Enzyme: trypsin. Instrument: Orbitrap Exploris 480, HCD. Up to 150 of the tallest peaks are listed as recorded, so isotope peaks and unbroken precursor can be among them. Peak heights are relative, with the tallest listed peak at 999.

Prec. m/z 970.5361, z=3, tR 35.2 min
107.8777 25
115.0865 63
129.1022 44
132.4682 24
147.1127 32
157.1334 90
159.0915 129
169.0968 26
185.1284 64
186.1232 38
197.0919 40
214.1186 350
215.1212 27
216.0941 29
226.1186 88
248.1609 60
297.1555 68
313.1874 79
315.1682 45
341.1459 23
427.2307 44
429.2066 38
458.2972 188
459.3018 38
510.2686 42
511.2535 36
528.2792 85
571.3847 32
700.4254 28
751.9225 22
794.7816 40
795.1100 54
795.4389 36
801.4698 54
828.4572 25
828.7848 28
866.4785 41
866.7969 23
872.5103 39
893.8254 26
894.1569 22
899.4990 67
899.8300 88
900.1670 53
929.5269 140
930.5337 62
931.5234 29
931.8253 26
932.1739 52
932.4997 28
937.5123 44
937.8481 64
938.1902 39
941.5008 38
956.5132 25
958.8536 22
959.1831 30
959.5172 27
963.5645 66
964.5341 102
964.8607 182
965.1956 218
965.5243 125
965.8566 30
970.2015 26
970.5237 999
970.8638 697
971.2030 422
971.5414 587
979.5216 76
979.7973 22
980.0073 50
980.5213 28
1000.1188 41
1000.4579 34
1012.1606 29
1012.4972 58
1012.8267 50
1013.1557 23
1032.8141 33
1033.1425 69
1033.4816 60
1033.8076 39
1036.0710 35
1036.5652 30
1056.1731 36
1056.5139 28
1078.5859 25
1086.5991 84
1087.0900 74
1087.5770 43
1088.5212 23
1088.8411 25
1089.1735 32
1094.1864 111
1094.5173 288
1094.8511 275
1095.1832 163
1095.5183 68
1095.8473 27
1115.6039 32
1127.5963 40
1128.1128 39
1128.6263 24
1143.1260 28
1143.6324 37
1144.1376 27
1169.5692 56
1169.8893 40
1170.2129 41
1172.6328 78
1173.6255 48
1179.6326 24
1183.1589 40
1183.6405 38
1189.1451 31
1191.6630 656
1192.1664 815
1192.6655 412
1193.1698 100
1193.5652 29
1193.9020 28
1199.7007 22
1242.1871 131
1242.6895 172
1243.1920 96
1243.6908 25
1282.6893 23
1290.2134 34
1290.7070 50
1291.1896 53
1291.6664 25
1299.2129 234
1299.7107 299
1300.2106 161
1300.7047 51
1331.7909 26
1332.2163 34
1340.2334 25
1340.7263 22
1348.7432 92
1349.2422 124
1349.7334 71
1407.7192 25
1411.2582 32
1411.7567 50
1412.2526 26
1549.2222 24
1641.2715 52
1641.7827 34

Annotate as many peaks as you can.
147.1127,y1
248.1609,y2
963.5645,y8
1078.5859,y9
1179.6326,y10
979.5216,y17^2
1036.0710,y18^2
1086.5991,y19^2
1143.1260,y20^2
1191.6630,y21^2
1242.1871,y22^2
1299.2129,y23^2
866.4785,y23^3
1348.7432,y24^2
899.4990,y24^3
937.5123,y25^3
214.1186,b2
313.1874,b3
427.2307,b4
528.2792,b5
751.9225,b14^2
129.1022,y1-H2O
1183.1589,y21-NH3^2
1290.2134,y23-H2O^2
1340.2334,y24-NH3^2
197.0919,b2-NH3
510.2686,b5-H2O
511.2535,b5-NH3
186.1232,a2
964.5341,prec-H2O^3
157.1334,AI-CO internal
185.1284,AI internal
297.1555,VNT-H2O internal
315.1682,VNT internal
429.2066,NVNT internal
215.1212,b2+i
899.8300,y24^3+i
900.1670,y24^3+2i
937.8481,y25^3+i
938.1902,y25^3+2i
964.8607,prec-H2O^3+i
965.1956,prec-H2O^3+2i
965.5243,prec-H2O^3+3i
1036.5652,y18^2+i
1143.6324,y20^2+i
1144.1376,y20^2+2i
1192.1664,y21^2+i
1192.6655,y21^2+2i
1193.1698,y21^2+3i
1242.6895,y22^2+i
1243.1920,y22^2+2i
1243.6908,y22^2+3i
1290.7070,y23-H2O^2+i
1299.7107,y23^2+i
1300.2106,y23^2+2i
1300.7047,y23^2+3i
1340.7263,y24-NH3^2+i
1349.2422,y24^2+i
1349.7334,y24^2+2i

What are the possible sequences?
VNVNTPITITGRHVEVTDAIREFVTK
Confidence: confident, 99%